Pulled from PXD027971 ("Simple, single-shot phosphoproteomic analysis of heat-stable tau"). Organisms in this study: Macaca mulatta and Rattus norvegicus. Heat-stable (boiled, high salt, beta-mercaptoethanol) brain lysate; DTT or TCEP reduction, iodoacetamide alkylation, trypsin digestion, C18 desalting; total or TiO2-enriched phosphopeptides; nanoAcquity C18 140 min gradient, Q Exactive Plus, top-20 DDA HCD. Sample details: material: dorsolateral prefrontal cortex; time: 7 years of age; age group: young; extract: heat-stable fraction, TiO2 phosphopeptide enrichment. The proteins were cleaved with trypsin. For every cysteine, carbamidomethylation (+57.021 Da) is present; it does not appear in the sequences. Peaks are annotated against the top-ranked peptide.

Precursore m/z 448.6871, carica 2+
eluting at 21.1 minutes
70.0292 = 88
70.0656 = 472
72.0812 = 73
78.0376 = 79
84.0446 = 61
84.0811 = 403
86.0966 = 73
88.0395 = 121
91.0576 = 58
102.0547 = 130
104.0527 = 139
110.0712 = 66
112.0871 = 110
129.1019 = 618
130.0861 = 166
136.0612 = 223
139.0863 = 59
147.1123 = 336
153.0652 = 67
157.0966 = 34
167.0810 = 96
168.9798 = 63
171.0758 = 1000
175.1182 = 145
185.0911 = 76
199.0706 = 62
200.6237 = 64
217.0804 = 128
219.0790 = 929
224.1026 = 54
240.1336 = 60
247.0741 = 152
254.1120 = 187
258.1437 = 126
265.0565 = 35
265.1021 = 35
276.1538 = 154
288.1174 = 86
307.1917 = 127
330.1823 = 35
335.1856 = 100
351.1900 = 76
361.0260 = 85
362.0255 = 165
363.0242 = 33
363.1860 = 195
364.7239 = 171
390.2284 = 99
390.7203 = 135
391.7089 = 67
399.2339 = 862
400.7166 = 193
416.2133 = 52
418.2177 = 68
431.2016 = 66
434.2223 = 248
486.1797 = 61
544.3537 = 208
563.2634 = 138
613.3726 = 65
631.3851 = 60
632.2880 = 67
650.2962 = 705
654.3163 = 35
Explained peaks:
y1 +K	147.1123
y2 +E	276.1538
y3 +S	363.1860
y4 +A	434.2223
y5 +E	563.2634
y6 +S	650.2962
b2 +DM	247.0741
y1-18	129.1019
y1-17	130.0861
y2-18	258.1437
y4-18	416.2133
y6-18	632.2880
a1	88.0395
a2	219.0790
int(SEA)	288.1174
E-18 immonium	84.0446
K-17 immonium	84.0811
E immonium	102.0547
M immonium	104.0527
Sequence: DMSEASEK (confident, 99%)
Monoisotopic mass: 895.3593 Da
Precursor error: +0.4 ppm
Intensity explained: 44%
Residues whose order the peaks leave open: D1-M2